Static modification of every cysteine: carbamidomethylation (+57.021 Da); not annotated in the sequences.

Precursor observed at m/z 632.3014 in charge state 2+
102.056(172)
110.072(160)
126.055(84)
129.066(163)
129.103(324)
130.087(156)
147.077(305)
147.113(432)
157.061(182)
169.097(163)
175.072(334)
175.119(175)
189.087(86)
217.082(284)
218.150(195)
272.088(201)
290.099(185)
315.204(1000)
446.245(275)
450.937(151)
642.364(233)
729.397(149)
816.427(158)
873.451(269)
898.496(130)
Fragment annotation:
147.113  y1 +K
218.150  y2 +A
315.204  y3 +P
446.245  y4 +M
642.364  y6 +PV
729.397  y7 +S
816.427  y8 +S
873.451  y9 +G
175.072  b2 +SS
290.099  b3 +D
129.103  y1-H2O
130.087  y1-NH3
157.061  b2-H2O
272.088  b3-H2O
147.077  a2
169.097  PA internal
189.087  DT-CO internal
217.082  DT internal
Proposed sequence: SSDTGSSPVMPAK, 0.99
PTMs: none
Mass error: +5.5 ppm
Matched intensity: 83%
Bonds covered: 10 of 12
Species: Equus caballus
Order taken from the database: P8-V9

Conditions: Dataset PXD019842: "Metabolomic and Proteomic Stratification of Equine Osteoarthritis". The sample is from Equus caballus. Protein digestion was performed with trypsin. Mass spectrometer used: Q Exactive.